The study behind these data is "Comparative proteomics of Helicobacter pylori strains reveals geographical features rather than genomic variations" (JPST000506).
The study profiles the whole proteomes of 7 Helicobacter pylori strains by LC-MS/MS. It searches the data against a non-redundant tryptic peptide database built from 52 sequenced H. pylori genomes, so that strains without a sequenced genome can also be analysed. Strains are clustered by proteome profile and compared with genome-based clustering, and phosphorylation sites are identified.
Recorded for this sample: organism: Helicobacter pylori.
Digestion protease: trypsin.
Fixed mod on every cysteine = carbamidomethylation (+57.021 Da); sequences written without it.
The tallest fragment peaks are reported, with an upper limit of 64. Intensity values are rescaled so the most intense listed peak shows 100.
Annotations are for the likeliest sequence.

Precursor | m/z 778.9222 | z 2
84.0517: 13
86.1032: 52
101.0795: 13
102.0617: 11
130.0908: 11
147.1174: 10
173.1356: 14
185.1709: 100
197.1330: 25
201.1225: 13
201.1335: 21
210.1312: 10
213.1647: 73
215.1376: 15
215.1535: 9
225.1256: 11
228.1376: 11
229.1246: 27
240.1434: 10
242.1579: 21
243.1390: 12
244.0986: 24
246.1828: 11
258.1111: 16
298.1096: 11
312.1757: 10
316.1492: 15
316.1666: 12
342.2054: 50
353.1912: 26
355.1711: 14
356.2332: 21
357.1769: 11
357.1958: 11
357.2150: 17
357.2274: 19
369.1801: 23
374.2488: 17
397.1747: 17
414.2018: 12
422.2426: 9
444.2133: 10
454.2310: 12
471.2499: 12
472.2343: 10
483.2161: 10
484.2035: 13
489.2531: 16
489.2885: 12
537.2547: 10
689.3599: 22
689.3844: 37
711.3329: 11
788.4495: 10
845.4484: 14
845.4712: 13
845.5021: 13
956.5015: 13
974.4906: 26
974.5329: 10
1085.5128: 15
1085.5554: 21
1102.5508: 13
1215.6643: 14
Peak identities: a2 = 185.1709 | b2 = 213.1647 | b3 = 342.2054 | y6 = 689.3844 | y3-H2O = 356.2332 | y10-NH3 = 1085.5554 | y3-NH3 = 357.2150 | y3 = 374.2488 | y4 = 489.2531 | int(SLD) = 316.1492 | y11 = 1215.6643 | y8 = 845.4712 | y9-H2O = 956.5015 | y10 = 1102.5508 | y4-H2O = 471.2499 | int(QEGV) = 414.2018 | y1-NH3 = 130.0908 | y2 = 246.1828 | int(LDQ) = 357.1769 | y4-NH3 = 472.2343 | y1 = 147.1174 | int(SLDQ) = 444.2133 | y7 = 788.4495 | y9 = 974.5329
Peptide candidates:
#1 LVELQEGVSLDQVK	near certain
Chemical formula: C68H117N17O24 | Calculated monoisotopic mass: 1555.8457 Da | Intensity explained: 45% | Protein match: Succinyl-CoA:3-ketoacid coenzyme A transferase subunit B (scoB, P56007) | Species: Helicobacter pylori | Measured neutral mass: 1555.830 Da | Order taken from the database: L1-V2, S9-L10